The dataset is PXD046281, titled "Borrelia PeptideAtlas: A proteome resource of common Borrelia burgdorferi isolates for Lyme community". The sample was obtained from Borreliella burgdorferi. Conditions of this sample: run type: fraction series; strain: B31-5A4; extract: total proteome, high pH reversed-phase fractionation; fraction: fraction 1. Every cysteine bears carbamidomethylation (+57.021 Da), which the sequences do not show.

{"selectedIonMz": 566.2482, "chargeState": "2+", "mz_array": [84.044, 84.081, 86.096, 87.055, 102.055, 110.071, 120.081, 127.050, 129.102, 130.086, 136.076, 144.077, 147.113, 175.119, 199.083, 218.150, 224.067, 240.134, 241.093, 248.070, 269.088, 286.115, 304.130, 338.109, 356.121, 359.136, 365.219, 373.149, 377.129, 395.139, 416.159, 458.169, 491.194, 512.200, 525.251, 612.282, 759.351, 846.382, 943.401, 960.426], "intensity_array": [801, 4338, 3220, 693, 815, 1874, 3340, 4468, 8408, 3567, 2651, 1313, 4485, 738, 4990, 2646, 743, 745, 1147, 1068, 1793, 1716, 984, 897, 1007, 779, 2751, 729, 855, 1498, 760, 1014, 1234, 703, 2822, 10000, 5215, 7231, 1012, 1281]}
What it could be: unknown
Measured neutral mass: 1130.482 Da